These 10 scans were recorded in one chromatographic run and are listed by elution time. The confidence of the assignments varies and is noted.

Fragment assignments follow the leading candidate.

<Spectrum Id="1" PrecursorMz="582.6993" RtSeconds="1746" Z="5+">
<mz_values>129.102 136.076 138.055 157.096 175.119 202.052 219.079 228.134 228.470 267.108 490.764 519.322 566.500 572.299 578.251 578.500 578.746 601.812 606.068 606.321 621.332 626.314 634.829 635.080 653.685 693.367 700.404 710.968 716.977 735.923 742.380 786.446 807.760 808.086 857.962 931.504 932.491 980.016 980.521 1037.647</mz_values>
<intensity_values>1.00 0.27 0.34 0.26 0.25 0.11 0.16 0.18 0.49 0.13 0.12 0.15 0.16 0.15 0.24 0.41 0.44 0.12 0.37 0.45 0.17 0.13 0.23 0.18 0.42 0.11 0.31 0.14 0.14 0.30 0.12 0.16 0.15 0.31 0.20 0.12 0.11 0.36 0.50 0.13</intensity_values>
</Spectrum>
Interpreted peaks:
175.119,y1 +R
857.962,y16^2+
931.504,y17^2+ +F
621.332,y17^3+
980.016,y18^2+ +P
653.685,y18^3+
742.380,y20^3+ +EH
807.760,y22^3+ +PV
157.096,b2 +GV
228.134,b3 +A
129.102,a2
980.521,y18^2+ iso1
Peptide call: GVAM(ox)NPVEHPFGGGNHQHIGKPSTIRR
Estimated probability: 0.90
Mods: oxidation on M4
Precursor mass error: -0.9 ppm
Share of listed intensity explained: 37%
Backbone bonds with an ion: 8 of 26
Species: Homo sapiens

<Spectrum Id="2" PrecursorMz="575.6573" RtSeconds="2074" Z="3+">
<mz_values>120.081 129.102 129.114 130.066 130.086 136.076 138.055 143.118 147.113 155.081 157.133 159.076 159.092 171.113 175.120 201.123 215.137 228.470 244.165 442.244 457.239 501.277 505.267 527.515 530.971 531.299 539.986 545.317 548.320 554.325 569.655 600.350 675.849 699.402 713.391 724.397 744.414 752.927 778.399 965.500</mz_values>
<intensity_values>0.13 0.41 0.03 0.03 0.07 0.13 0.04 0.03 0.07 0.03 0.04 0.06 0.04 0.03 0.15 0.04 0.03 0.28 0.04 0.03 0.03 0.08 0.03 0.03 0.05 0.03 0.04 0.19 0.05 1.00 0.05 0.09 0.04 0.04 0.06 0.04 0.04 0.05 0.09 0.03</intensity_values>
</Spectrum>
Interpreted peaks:
175.120,y1 +R
501.277,y5
600.350,y6 +V
457.239,b7^2+
724.397,y13-NH3^2+
505.267,b8-NH3^2+
554.325,parent-CH4SO^3+
569.655,parent-H2O^3+
129.114,imm. R
Peptide call: M(ox)LNRRPEIVVATPGR
Estimated probability: 0.90
Mods: oxidation on M1
Precursor mass error: -0.9 ppm
Share of listed intensity explained: 40%
Backbone bonds with an ion: 4 of 14
Species: Homo sapiens

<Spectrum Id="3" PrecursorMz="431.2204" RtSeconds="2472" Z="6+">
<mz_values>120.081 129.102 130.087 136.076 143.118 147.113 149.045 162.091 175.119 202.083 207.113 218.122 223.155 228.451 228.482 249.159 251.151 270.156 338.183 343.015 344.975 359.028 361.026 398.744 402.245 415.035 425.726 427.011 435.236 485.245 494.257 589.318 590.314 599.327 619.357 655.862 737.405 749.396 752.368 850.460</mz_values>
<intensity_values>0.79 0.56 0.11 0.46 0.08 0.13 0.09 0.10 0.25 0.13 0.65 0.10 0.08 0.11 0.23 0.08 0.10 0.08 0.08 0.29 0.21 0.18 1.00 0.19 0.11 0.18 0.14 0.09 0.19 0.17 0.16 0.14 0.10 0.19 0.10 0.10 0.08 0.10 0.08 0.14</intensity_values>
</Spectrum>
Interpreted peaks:
175.119,y1 +R
338.183,y2 +Y
435.236,y3 +P
218.122,y3^2+
749.396,y6 +GEK
425.726,y7^2+ +T
494.257,y8^2+ +H
599.327,y10^2+ +PI
655.862,y11^2+ +L
485.245,y8-H2O^2+
590.314,y10-H2O^2+
207.113,a2
223.155,int. HL-CO
251.151,int. HL
120.081,imm. F
136.076,imm. Y
Peptide call: SFNQSSHLYAHLPIHTGEKPYR
Estimated probability: 0.90
Mods: none
Precursor mass error: -1.5 ppm
Share of listed intensity explained: 45%
Backbone bonds with an ion: 8 of 21
Species: Homo sapiens

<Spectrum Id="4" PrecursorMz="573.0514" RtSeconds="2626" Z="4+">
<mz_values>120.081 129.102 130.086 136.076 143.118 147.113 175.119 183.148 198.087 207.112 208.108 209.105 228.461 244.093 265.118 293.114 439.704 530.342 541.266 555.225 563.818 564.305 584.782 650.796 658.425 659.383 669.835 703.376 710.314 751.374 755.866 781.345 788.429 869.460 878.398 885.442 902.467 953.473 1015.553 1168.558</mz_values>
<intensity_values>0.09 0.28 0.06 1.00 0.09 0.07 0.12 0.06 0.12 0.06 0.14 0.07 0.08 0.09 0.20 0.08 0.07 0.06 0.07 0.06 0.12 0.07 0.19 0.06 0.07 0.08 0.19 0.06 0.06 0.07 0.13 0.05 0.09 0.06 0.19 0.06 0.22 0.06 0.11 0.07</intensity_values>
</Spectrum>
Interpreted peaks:
147.113,y1 +K
530.342,y4 +NLR
659.383,y5 +E
788.429,y6 +E
902.467,y7 +N
1015.553,y8 +L
293.114,b2 +YE
129.102,y1-H2O
130.086,y1-NH3
885.442,y7-NH3
265.118,a2
244.093,int. DQ
136.076,imm. Y
Peptide call: YEDQLKQQQLLNEENLRK
Estimated probability: 0.90
Mods: none
Precursor mass error: +0.2 ppm
Share of listed intensity explained: 49%
Backbone bonds with an ion: 7 of 17

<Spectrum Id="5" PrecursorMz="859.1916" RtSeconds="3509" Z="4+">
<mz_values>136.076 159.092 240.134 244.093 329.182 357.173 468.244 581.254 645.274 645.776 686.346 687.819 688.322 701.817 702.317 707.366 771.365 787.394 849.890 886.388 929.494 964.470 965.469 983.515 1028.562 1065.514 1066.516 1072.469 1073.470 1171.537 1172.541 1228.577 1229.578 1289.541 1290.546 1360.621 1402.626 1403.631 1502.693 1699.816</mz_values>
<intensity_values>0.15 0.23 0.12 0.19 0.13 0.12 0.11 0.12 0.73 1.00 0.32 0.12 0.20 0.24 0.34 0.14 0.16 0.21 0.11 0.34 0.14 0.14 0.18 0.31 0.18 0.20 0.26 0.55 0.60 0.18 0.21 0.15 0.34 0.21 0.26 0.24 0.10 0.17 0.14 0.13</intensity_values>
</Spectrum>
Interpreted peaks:
686.346,y6
787.394,y7 +T
983.515,y9 +PV
1699.816,y16
929.494,b9
1028.562,b10 +V
Peptide call: SSVKTPETVVPAAPELQPSTSTDQPVTPEPTSR
Estimated probability: 0.60

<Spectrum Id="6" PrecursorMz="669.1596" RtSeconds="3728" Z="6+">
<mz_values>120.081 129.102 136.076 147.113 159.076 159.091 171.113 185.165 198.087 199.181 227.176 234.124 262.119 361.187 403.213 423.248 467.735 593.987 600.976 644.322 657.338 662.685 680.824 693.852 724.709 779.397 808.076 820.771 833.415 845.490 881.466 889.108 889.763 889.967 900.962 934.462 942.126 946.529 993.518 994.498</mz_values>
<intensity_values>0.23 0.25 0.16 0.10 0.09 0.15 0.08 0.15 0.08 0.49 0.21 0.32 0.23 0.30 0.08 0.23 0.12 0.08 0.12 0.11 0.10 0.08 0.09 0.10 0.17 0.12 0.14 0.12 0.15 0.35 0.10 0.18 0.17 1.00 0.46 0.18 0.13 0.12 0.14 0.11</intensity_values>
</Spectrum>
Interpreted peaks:
881.466,y8
657.338,y11^2+ +EFR
900.962,y15^2+
600.976,y15^3+
993.518,y17^2+ +GK
662.685,y17^3+
724.709,y18^3+ +W
808.076,y20^3+ +SY
889.108,y23^3+ +GGE
994.498,y27^3+
262.119,b2 +NF
361.187,b3 +V
234.124,a2
120.081,imm. F
136.076,imm. Y
159.091,imm. W
Peptide call: NFVIQGGDPTGTGTGGESYWGKPFKDEFRPNLSHTGR
Estimated probability: 0.90
Mods: none
Precursor mass error: -0.1 ppm
Share of listed intensity explained: 39%
Backbone bonds with an ion: 10 of 36
Species: Homo sapiens

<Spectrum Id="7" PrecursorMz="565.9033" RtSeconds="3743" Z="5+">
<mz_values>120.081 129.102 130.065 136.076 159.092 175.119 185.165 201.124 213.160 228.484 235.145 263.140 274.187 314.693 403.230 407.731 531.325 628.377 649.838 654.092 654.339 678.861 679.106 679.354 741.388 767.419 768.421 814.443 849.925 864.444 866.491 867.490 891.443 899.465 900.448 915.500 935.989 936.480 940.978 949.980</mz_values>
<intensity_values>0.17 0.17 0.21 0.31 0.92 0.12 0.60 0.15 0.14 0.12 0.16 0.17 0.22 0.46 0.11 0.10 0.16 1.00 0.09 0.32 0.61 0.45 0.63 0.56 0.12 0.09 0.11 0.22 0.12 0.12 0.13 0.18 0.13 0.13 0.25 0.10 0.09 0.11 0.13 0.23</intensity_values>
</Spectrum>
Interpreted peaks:
175.119,y1 +R
274.187,y2 +V
403.230,y3 +E
531.325,y4 +K
628.377,y5 +P
314.693,y5^2+
407.731,y6^2+ +W
915.500,y7 +T
213.160,b2 +IV
935.989,y15-H2O^2+
936.480,y15-NH3^2+
185.165,a2
159.092,imm. W
Peptide call: IVDQIRPDRQTLMWSATWPKEVR
Estimated probability: 0.90
Mods: none
Precursor mass error: -0.2 ppm
Share of listed intensity explained: 41%
Backbone bonds with an ion: 8 of 22

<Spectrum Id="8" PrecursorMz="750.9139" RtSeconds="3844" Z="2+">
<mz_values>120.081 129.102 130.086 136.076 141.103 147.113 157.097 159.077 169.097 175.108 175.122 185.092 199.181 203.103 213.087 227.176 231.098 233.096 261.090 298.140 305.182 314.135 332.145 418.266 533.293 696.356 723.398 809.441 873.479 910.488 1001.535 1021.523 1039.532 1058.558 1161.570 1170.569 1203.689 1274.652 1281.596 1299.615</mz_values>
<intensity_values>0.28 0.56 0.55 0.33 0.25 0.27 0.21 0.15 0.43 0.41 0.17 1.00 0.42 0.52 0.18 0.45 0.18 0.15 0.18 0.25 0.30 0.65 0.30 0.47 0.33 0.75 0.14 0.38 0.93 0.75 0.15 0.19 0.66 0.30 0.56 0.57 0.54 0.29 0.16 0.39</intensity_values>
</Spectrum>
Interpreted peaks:
175.122,y1 +R
873.479,y8
1001.535,y10 +GA
1058.558,y11 +G
1161.570,y12 +C
1274.652,y13 +L
227.176,b2 +LL
199.181,a2
Peptide call: LLLCGGAPLSATTQR
Estimated probability: 0.90
Mods: none
Precursor mass error: +0.2 ppm
Share of listed intensity explained: 21%
Backbone bonds with an ion: 6 of 14
Species: Homo sapiens
Another precursor seems to contribute: TTEMETIYDLGTK/2 at m/z 751.36, with y1 147.113, b2 203.103, y3 305.182, b3 332.145, y4 418.266, y5 533.293, y6 696.356, y7 809.441, y8 910.488, y9 1039.532, y10 1170.569, y11 1299.615

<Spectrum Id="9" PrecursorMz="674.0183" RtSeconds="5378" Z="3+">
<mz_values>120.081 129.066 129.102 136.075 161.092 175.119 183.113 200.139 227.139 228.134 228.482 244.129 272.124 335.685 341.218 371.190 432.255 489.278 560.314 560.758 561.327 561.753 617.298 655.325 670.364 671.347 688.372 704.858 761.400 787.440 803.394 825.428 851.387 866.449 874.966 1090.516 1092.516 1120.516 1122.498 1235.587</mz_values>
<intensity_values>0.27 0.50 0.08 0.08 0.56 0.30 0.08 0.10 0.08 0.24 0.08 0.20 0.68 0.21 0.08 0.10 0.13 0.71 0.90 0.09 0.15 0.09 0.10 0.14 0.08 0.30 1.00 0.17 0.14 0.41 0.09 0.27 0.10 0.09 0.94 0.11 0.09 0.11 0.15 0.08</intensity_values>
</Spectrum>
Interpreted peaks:
175.119,y1 +R
874.966,y15^2+
272.124,b3 +DGV
866.449,y15-NH3^2+
244.129,a3
120.081,imm. F
Peptide call: DGVREVFEMATRAALQAR
Estimated probability: 0.60

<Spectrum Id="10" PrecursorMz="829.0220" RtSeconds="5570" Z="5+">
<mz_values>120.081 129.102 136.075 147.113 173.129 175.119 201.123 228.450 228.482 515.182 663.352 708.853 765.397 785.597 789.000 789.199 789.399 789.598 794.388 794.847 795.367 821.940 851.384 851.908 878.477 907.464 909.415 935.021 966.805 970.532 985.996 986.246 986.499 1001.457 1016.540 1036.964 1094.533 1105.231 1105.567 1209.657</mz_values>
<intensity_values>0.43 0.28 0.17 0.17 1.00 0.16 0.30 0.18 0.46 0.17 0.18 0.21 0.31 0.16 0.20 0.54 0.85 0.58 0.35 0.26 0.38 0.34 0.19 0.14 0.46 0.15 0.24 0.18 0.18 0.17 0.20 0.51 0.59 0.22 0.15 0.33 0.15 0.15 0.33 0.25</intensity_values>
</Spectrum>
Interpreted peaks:
147.113,y1 +K
663.352,y6
794.388,y7 +M
907.464,y8 +L
708.853,y12^2+
765.397,y13^2+ +L
821.940,y14^2+ +L
878.477,y15^2+ +L
935.021,y16^2+ +L
970.532,y17^2+ +A
1105.231,y29^3+
789.000,y35^5+
201.123,b2 +SL
129.102,y1-H2O
173.129,a2
120.081,imm. F
789.199,y35^5+ iso1
789.399,y35^5+ iso2
789.598,y35^5+ iso3
1105.567,y29^3+ iso1
Peptide call: SLPGCQEIAEEFRAQEIDGQALLLLKEDHLMSAMNIK
Estimated probability: 0.90
Mods: none
Precursor mass error: +1.0 ppm
Share of listed intensity explained: 59%
Backbone bonds with an ion: 12 of 36
Species: Homo sapiens

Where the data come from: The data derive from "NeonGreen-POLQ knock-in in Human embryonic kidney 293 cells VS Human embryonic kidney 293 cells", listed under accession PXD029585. Sample from Homo sapiens. Recorded for this sample: strain: HEK-293T; material: nuclear extract; extract: mNeonGreen-Trap immunoprecipitation. Protein digestion was performed with trypsin. The instrument was Orbitrap Exploris 480, and the fragmentation method was HCD.